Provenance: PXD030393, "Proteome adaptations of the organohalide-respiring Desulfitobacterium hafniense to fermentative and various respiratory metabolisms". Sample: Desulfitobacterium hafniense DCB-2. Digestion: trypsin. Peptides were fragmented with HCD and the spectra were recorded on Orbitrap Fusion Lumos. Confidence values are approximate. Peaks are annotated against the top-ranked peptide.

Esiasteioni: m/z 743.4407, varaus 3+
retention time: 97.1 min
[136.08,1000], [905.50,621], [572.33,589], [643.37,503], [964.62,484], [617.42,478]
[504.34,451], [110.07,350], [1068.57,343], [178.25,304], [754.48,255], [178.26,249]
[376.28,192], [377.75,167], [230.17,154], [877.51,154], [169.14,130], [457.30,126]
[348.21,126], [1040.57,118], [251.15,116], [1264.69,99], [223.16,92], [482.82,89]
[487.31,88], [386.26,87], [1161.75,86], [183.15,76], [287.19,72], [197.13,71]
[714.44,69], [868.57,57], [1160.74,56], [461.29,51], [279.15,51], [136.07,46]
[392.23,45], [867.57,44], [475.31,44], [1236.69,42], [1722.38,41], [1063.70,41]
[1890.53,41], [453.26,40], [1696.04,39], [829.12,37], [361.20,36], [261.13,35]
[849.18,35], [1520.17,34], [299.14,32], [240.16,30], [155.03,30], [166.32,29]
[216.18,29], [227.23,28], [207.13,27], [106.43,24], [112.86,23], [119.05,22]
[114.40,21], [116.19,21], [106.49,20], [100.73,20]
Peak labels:
y1+ +K[TMT6plex]	376.28
y2+ +Q	504.34
y3+ +L	617.42
y4+ +H	754.48
y4++	377.75
y5+ +L	867.57
y6+ +P	964.62
y6++	482.82
y7+ +V	1063.70
y8+ +P	1160.74
b1+ +[TMT6plex]-G	287.19
b2+ +V	386.26
b3+ +A	457.30
b4+ +N[Deamidated]	572.33
b5+ +A	643.37
b7+ +VY	905.50
b8+ +Y	1068.57
b10+ +PV	1264.69
y2-NH3+	487.31
a7+	877.51
a8+	1040.57
a10+	1236.69
internal PV-CO	169.14
internal PV	197.13
internal LH-CO	223.16
internal LH	251.15
internal YP	261.13
internal PLH	348.21
internal PLHL	461.29
immonium H	110.07
immonium Y	136.08
tag ion	230.17
Peptide: [TMT6plex]-GVAN[Deamidated]AVYYPVPLHLQK[TMT6plex]
How sure: 99%
Modifications: a TMT 6/10/11-plex tag on the N-terminus, deamidation on N4 and a TMT 6/10/11-plex tag on K16; Error: +10.4 ppm; Share of listed intensity explained: 81%; Bonds covered: 14 of 15